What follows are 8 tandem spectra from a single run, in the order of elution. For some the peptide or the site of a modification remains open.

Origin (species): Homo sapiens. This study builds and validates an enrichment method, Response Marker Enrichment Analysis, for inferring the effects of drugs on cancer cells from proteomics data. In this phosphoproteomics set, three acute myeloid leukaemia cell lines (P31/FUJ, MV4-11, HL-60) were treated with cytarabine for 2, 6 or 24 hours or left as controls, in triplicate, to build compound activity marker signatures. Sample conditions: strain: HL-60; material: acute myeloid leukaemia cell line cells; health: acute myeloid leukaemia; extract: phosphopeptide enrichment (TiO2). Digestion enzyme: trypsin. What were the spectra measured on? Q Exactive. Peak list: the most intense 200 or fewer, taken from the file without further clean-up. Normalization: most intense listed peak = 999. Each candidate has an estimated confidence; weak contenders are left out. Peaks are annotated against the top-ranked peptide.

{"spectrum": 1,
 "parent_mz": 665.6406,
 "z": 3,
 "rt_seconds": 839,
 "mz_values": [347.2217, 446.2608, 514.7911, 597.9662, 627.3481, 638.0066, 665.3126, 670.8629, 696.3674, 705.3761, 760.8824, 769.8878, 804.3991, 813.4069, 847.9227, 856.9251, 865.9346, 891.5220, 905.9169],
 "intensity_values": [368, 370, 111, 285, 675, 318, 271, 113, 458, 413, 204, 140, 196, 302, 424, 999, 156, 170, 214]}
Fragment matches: y_8 at 891.52, y_8++ at 446.26, y_9++ +H at 514.79, y_11++ +PQ at 627.35, y_12++ +S at 670.86, y_16++ at 905.92, y_13-H3PO4++ at 705.38, y_15-H3PO4++ at 813.41, y_16-H3PO4++ at 856.93
Putative peptide: SPSSES[Phospho]SPQHPTPPARPR
Est. probability: 0.70
Runners-up: SPSSESS[Phospho]PQHPTPPARPR 0.20
The fragments leave the site open.

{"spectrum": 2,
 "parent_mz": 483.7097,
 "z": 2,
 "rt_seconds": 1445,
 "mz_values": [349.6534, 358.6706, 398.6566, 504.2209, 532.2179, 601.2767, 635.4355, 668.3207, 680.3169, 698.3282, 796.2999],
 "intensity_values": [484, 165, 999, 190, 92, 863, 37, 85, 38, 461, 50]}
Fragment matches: y_6 at 796.30, y_6++ at 398.66, b_5 at 532.22, y_4-H3PO4 at 504.22, y_5-H3PO4 at 601.28, y_6-H3PO4 at 698.33
Putative peptide: GLPPS[Phospho]MER
Est. probability: 0.95

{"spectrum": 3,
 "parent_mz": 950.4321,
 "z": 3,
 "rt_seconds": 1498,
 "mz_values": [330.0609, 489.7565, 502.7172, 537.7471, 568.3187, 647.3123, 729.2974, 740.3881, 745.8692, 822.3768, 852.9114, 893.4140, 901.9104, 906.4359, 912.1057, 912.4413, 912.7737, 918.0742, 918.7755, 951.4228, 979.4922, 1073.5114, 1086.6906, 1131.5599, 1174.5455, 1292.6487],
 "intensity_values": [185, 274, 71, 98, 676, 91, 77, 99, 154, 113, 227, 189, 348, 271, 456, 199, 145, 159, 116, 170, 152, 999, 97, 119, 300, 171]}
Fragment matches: y_10 at 1073.51, y_11 +T at 1174.55, b_5 at 568.32, b_9++ at 489.76, b_13-H3PO4 at 1292.65, b_15-H3PO4++ at 745.87
Putative peptide: DRAPKPPTDGSTS[Phospho]PTSTPSEDQEALGK
Est. probability: 0.30
Runners-up: DRAPKPPTDGS[Phospho]TSPTSTPSEDQEALGK 0.05; DRAPKPPTDGST[Phospho]SPTSTPSEDQEALGK 0.05
The fragments leave the site open.

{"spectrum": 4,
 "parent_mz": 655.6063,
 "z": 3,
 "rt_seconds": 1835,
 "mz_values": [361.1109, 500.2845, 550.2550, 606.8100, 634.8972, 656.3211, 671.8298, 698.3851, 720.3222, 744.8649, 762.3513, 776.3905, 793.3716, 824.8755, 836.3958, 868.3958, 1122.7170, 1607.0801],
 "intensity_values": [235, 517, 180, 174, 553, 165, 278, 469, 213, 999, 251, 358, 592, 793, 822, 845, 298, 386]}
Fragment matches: y_4 at 500.28, y_6 +PT at 698.39, y_12++ at 720.32, y_13-H3PO4++ at 744.86, y_14-H3PO4++ at 824.88, y_15-H3PO4++ at 868.40
Putative peptide: MSC[Carbamidomethyl]FSRPSM[Oxidation]S[Phospho]PTPLDR
Est. probability: 0.65
Runners-up: MSC[Carbamidomethyl]FSRPS[Phospho]M[Oxidation]SPTPLDR 0.15; MSC[Carbamidomethyl]FS[Phospho]RPSM[Oxidation]SPTPLDR 0.10
The fragments leave the site open.

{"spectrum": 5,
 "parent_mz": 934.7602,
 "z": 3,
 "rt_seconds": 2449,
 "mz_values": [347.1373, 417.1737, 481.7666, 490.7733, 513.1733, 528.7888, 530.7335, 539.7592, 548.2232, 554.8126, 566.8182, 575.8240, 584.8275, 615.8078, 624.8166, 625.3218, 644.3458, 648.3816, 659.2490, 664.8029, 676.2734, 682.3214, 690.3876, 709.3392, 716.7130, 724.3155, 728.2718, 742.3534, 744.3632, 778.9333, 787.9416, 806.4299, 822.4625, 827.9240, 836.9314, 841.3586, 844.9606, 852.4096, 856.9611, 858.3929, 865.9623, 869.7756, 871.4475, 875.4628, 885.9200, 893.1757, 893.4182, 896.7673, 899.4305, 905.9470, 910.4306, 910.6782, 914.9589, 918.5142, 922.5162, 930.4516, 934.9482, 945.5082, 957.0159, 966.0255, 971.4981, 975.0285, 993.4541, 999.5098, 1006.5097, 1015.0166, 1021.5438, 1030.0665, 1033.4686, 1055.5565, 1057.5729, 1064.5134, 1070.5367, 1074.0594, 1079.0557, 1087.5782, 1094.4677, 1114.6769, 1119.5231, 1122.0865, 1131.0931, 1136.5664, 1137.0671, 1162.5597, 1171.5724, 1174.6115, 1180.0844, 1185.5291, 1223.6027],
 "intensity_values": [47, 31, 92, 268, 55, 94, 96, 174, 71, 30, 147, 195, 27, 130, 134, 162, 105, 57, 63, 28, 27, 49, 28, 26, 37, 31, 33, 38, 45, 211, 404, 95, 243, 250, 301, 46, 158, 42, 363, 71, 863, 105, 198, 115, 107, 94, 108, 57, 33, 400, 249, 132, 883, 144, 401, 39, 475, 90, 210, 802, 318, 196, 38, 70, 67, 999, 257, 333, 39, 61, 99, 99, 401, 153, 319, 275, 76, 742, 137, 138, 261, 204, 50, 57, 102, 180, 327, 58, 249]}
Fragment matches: y_5 at 644.35, y_8++ +PRT[Phospho] at 539.76, y_10++ +AV at 624.82, y_11++ +D at 682.32, y_14++ +PVL at 836.93, b_4 at 347.14, b_6 +SN at 548.22, b_7 +Q at 676.27, y_8-H3PO4++ at 490.77, y_10-H3PO4++ at 575.82, y_10-H2O++ at 615.81, y_14-H3PO4++ at 787.94, y_14-H2O++ at 827.92, y_15-H3PO4++ at 871.45, y_16-H3PO4++ at 914.96, y_17-H3PO4++ at 971.50, y_18-H3PO4++ at 1015.02, y_19-H3PO4++ at 1079.06, y_19-NH3++ at 1119.52, b_7-NH3 at 659.25, b_9-H2O at 858.39, SSNQ internal at 417.17, y_10++ M+1 at 625.32
Putative peptide: AGMSSNQSISS[Phospho]PVLDAVPRT[Phospho]PSRER
Est. probability: 0.75
Runners-up: AGMSSNQSISS[Phospho]PVLDAVPRTPS[Phospho]RER 0.15
The fragments leave the site open.

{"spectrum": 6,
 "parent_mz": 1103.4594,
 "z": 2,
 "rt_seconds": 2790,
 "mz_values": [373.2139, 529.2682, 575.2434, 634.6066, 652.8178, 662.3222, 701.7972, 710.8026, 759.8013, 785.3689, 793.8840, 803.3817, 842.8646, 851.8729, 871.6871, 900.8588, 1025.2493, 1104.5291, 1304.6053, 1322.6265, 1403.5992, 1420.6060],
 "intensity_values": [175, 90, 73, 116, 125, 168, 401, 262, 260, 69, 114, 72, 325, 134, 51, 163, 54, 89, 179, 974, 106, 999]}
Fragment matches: y_3 +PTR at 373.21, y_13++ at 759.80, y_16++ +PGQ at 900.86, b_7 at 785.37, y_5-H3PO4 at 529.27, y_13-H3PO4 at 1420.61, y_13-H3PO4++ at 710.80, y_16-H3PO4++ at 851.87
Putative peptide: EYIPGQPPLS[Phospho]QSSDSS[Phospho]PTR
Est. probability: 0.25
Runners-up: EYIPGQPPLSQS[Phospho]SDSS[Phospho]PTR 0.25; EYIPGQPPLSQSS[Phospho]DSS[Phospho]PTR 0.20; EYIPGQPPLS[Phospho]QSSDS[Phospho]SPTR 0.05
The fragments leave the site open.

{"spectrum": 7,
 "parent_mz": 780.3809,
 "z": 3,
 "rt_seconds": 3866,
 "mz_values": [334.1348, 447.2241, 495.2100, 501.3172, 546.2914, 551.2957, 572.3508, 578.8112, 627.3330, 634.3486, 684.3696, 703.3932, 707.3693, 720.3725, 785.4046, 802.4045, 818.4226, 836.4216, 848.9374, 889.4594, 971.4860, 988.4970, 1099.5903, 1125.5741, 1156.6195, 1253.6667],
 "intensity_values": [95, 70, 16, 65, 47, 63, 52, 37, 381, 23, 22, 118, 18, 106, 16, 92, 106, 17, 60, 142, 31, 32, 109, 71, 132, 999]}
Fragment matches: y_4 at 501.32, y_5 +A at 572.35, y_6 +M at 703.39, y_7 +D at 818.42, y_8 +A at 889.46, y_10 +PL at 1099.59, y_11 +G at 1156.62, y_11++ at 578.81, y_12 +P at 1253.67, y_12++ at 627.33, y_13++ +W at 720.37, b_3-H3PO4 at 334.13, b_4-H3PO4 at 447.22, b_5-H3PO4 at 546.29, b_8-H3PO4 at 802.40, b_9-H3PO4 at 988.50
Putative peptide: TYS[Phospho]LVGQAWPGPLADMAPTRK
Est. probability: 0.60
Runners-up: T[Phospho]YSLVGQAWPGPLADMAPTRK 0.35
The fragments leave the site open.

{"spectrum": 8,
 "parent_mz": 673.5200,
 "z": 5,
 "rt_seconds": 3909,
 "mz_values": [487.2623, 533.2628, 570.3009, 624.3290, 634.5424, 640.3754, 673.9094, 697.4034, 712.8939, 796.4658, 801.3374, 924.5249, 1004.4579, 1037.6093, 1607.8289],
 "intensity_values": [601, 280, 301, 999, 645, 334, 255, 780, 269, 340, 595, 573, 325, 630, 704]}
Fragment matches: y_5 at 487.26, b_6 at 640.38, b_7 +G at 697.40, b_8 +V at 796.47, b_9 +Q at 924.52, b_10 +L at 1037.61, y_6-H3PO4 at 570.30
Putative peptide: RVVLGDGVQLPPGDYSTT[Phospho]PGGTLFSTT[Phospho]PGGTR
Est. probability: 0.20
Runners-up: RVVLGDGVQLPPGDYS[Phospho]TTPGGTLFSTT[Phospho]PGGTR 0.10; RVVLGDGVQLPPGDYSTTPGGTLFS[Phospho]TT[Phospho]PGGTR 0.05; RVVLGDGVQLPPGDYSTTPGGT[Phospho]LFSTT[Phospho]PGGTR 0.05
The fragments leave the site open.